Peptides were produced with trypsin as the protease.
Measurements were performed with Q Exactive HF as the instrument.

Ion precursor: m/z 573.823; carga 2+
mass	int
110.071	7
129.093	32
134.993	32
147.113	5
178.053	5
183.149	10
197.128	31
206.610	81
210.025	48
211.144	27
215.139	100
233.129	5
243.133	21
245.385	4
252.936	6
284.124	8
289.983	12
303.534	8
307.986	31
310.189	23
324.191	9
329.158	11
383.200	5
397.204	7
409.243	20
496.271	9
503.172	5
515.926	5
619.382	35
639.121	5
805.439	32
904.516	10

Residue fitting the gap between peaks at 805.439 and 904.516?
A residue mass of 99.068, that of valine (V), matches the observed gap of 99.077.

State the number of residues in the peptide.
Residues: 10.

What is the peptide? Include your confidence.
{"EIVGEPIVYK": 0.99}

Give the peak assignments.
* 147.113 = y1+
* 409.243 = y3+
* 619.382 = y5+
* 310.189 = y5++
* 805.439 = y7+
* 904.516 = y8+
* 243.133 = b2+
* 324.191 = b3-H2O+
* 215.139 = a2+
* 284.124 = int(GEP)
* 397.204 = int(GEPI)

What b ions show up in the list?
b2.

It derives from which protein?
Transcriptional regulatory protein, asnC family (PF0739, Q8U2U0), residues 210 to 219 (other genes whose proteins hold it: 1).

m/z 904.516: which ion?
The identity of the m/z 904.516 peak is y8+: the last 8 residues (VGEPIVYK), charge 1+.